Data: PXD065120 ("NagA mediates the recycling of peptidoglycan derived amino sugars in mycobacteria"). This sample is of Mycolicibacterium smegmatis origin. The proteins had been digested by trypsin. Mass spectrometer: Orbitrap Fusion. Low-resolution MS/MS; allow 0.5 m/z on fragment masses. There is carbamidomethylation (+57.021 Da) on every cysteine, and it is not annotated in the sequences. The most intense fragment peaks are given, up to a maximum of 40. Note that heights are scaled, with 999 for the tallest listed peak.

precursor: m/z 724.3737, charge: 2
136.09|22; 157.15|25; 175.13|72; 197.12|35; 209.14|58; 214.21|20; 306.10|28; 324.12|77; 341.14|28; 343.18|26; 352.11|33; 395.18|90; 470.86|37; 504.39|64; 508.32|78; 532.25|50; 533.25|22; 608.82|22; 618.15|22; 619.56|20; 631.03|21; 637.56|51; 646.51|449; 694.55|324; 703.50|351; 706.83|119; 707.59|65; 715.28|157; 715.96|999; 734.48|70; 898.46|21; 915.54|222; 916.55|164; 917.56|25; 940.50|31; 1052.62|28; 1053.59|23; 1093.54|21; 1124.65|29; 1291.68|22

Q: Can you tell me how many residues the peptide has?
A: Peptide length = 12 residues.

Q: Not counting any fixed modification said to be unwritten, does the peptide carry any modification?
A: Nope.

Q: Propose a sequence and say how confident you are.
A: {"GREQSRPELGYR": 0.99}

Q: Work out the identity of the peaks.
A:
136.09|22 imm. Y; 157.15|25 y(1)-H2O; 175.13|72 y(1); 197.12|35 b(2)-NH3; 209.14|58 ?; 214.21|20 b(2); 306.10|28 ?; 324.12|77 ?; 341.14|28 ?; 343.18|26 b(3); 352.11|33 ?; 395.18|90 y(3); 470.86|37 ?; 504.39|64 ?; 508.32|78 y(4); 532.25|50 ?; 533.25|22 ?; 608.82|22 ?; 618.15|22 ?; 619.56|20 ?; 631.03|21 ?; 637.56|51 ?; 646.51|449 ?; 694.55|324 ?; 703.50|351 ?; 706.83|119 ?; 707.59|65 ?; 715.28|157 precursor-H2O^2; 715.96|999 ?; 734.48|70 y(6); 898.46|21 ?; 915.54|222 ?; 916.55|164 ?; 917.56|25 ?; 940.50|31 b(8); 1052.62|28 ?; 1053.59|23 ?; 1093.54|21 b(10)-NH3; 1124.65|29 ?; 1291.68|22 ?

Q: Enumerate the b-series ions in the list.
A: b2, b3 and b8.